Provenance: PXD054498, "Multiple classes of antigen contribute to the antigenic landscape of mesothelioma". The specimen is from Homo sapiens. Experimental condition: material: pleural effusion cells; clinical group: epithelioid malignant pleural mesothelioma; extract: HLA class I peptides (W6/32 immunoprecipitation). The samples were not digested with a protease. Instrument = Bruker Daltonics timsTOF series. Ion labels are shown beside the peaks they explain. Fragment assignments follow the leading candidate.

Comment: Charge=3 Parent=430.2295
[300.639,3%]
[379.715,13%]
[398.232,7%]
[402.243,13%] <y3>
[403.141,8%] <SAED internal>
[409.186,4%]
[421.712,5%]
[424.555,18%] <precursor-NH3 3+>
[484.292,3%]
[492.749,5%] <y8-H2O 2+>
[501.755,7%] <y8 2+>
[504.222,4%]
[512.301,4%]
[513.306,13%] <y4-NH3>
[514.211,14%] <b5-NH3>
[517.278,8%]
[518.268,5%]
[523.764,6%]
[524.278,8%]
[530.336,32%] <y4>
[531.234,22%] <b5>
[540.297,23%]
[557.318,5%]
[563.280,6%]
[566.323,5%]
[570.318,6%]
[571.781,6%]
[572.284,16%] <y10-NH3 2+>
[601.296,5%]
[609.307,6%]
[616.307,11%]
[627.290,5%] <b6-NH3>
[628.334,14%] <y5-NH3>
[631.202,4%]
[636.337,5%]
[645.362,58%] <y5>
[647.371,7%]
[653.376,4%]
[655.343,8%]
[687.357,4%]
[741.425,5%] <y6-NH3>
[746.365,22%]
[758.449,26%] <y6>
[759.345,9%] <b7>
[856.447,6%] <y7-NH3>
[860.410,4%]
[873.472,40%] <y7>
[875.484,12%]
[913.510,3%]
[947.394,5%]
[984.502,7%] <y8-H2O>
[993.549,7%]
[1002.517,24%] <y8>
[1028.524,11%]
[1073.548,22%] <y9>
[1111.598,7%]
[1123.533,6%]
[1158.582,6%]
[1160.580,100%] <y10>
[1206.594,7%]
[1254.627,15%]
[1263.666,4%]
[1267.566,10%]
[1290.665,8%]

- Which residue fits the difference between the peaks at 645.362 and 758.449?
  Gap 113.087: leucine or isoleucine (L/I), residue mass 113.084.

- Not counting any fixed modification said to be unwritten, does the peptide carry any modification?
  No, none to report.

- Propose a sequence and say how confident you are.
  - KSAEDLDKLRN 99%

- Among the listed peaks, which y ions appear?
  y3, y4, y5, y6, y7, y8, y9 and y10.

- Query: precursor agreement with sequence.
  The calculated m/z is 430.2334, so the error is -9.0 ppm.

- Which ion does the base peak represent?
  The peak at m/z 1160.580 belongs to y10, i.e. the last 10 residues (SAEDLDKLRN), charge 1+.

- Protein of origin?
  Glutathione S-transferase A1 (GSTA1, P08263), residues 36 to 46; it is shared, with other genes numbering 1.